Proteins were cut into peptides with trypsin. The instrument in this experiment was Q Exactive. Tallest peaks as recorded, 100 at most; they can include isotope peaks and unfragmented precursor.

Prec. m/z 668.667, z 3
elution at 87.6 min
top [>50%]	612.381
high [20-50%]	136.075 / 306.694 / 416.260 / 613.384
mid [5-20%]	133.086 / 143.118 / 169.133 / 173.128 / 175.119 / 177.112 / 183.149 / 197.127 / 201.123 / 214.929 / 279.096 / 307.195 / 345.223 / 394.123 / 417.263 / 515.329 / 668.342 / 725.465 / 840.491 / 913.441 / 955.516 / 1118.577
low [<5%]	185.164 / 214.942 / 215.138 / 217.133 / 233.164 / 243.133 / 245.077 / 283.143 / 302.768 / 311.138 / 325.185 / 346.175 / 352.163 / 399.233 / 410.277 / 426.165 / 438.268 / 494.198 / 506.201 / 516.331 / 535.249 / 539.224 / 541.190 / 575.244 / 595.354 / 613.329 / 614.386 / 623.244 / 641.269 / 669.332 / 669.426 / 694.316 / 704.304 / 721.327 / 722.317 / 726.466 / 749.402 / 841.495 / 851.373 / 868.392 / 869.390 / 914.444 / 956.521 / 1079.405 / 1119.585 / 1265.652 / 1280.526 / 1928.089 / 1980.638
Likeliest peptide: VTYGNGFFYDDLPVAGLR 99%
PTMs: none
Elemental formula: C94H134N22O27
Monoisotopic mass: 2002.9789 Da
Share of listed intensity explained: 77%
Cleavages seen: 12 of 17
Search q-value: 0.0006
Matched peaks: imm Y at 136.075, int PV-CO at 169.133, a2+ at 173.128, y1+ at 175.119, int PV at 197.127, b2+ at 201.123, int YD at 279.096, int FY-CO at 283.143, y6++ at 306.694, y6++ isotope at 307.195, int FY at 311.138, int PVAG at 325.185, y3+ at 345.223, b3-H2O+ at 346.175, int GFF at 352.163, int YDD at 394.123, y4-NH3+ at 399.233, y4+ at 416.260, y4+ isotope at 417.263, int FYD at 426.165, int PVAGL at 438.268, y5+ at 515.329, y5+ isotope at 516.331, b5+ at 535.249, int FYDD at 541.190, b6-NH3+ at 575.244, y6-NH3+ at 595.354, y6+ at 612.381, y6+ isotope at 613.384, y6+ 2nd isotope at 614.386, b7-H2O+ at 721.327, b7-NH3+ at 722.317, y7+ at 725.465, y7+ isotope at 726.466, y8+ at 840.491, y8+ isotope at 841.495, b8-H2O+ at 868.392, y9+ at 955.516, y9+ isotope at 956.521, y10+ at 1118.577, y10+ isotope at 1119.585, y11+ at 1265.652